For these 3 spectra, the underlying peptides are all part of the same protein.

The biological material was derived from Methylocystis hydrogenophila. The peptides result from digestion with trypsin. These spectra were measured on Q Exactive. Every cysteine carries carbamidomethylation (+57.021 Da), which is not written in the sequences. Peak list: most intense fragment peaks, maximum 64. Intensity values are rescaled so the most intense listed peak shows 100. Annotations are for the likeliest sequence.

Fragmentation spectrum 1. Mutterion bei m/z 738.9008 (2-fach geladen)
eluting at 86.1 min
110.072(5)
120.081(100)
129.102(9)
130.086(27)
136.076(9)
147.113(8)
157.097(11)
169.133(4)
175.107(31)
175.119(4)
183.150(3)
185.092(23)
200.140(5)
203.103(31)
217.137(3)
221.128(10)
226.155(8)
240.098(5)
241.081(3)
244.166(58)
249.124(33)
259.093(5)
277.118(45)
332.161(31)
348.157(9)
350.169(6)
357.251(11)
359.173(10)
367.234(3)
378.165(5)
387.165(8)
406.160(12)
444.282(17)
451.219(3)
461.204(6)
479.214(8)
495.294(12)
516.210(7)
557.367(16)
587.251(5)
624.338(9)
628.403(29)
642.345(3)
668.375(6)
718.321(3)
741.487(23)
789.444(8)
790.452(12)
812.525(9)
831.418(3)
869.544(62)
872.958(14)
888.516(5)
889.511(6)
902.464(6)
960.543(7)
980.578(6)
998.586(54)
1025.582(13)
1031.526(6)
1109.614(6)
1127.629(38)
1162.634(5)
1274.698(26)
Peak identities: Imm-F (120.08) | y1-H2O (129.10) | y1-NH3 (130.09) | y1 (147.11) | a2 (175.11) | b2-H2O (185.09) | b2 (203.10) | internal TF-CO (221.13) | y2-H2O (226.16) | internal EE-H2O (241.08) | y2 (244.17) | internal TF (249.12) | internal EE (259.09) | internal FE (277.12) | b3-H2O (332.16) | b3 (350.17) | y3 (357.25) | internal TFE (378.17) | internal FEE (406.16) | y4 (444.28) | a4 (451.22) | b4-H2O (461.20) | b4 (479.21) | y5 (557.37) | y6 (628.40) | y7 (741.49) | y8 (812.53) | y9 (869.54) | y10-H2O (980.58) | y10 (998.59) | y11-H2O (1109.61) | y11 (1127.63) | y12 (1274.70)
Interpretation: TTFEEGALALSLPK
Match probability: 99%
Also possible: none in contention

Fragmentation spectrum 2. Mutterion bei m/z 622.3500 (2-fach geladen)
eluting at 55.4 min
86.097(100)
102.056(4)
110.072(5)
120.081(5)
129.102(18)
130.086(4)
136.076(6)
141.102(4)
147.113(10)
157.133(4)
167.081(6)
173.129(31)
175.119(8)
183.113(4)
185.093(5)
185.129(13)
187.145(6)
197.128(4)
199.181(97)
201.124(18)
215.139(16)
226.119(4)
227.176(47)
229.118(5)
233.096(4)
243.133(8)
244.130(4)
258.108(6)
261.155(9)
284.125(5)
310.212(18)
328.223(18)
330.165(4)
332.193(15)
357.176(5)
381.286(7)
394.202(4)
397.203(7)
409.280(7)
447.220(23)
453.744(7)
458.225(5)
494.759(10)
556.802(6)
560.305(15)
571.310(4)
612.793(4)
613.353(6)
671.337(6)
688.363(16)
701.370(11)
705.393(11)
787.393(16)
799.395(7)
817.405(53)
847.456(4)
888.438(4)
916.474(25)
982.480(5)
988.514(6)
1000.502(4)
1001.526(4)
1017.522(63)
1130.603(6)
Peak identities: Imm-L/I (86.10) | Imm-E (102.06) | y1-H2O (129.10) | y1-NH3 (130.09) | y1 (147.11) | internal TV-CO (173.13) | internal TV-H2O (183.11) | internal LT-CO (187.15) | internal LT-H2O (197.13) | a2 (199.18) | internal TV (201.12) | internal LT (215.14) | b2 (227.18) | internal VE (229.12) | y2-NH3 (244.13) | internal EQ (258.11) | y2 (261.16) | b3-H2O (310.21) | b3 (328.22) | internal TVE (330.17) | y3 (332.19) | internal VEQ (357.18) | b4-H2O (409.28) | y4 (447.22) | internal TVEQ (458.23) | y10-H2O 2+ (556.80) | y5 (560.31) | y6-NH3 (671.34) | y6 (688.36) | y7-H2O (799.40) | y7 (817.41) | y8 (916.47) | y9-NH3 (1000.50) | y9 (1017.52) | y10 (1130.60)
Interpretation: LLTVEQIDANK
Match probability: 99%
Also possible: none in contention

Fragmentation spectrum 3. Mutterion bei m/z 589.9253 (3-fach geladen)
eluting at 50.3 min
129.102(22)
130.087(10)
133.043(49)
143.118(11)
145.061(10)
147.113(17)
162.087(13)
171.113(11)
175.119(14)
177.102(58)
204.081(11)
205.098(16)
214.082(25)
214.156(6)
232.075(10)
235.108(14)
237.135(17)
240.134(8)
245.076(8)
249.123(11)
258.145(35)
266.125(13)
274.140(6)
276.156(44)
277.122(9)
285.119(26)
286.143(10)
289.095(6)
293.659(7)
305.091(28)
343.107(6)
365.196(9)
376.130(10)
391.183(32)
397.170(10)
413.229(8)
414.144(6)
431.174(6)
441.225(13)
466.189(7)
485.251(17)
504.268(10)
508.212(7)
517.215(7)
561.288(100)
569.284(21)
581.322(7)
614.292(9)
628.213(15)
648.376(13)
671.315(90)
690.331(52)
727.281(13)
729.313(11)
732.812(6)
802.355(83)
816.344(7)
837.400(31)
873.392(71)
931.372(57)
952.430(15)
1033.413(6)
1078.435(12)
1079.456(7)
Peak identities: y1-H2O (129.10) | y1-NH3 (130.09) | Imm-C(cam) (133.04) | internal GL-CO (143.12) | y1 (147.11) | internal GL (171.11) | a2 (177.10) | b2 (205.10) | internal VH (237.14) | internal DE (245.08) | y2-H2O (258.15) | internal HQ (266.13) | y2 (276.16) | internal GLD (286.14) | internal QC (289.10) | internal VHQ (365.20) | internal QCS (376.13) | y3 (391.18) | a4 (413.23) | b4 (441.23) | b8 2+ (466.19) | y4 (504.27) | y5 (561.29) | b5 (569.28) | y6 (690.33) | b6 (729.31) | y12 2+ (732.81) | b7 (816.34) | y7 (837.40) | b8 (931.37) | y8 (952.43) | b9 (1078.44)
Interpretation: GFVHQCSDFEGLDEK
Match probability: 99%
Also possible: none in contention

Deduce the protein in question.
Tyrosine--tRNA ligase (tyrS, A0ABX6EF44, Methylocystis rosea).

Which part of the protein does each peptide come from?
GFVHQCSDFEGLDEK (21-35), LLTVEQIDANK (98-108), TTFEEGALALSLPK (330-343).

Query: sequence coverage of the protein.
That is 40 of 422 residues, so 9%.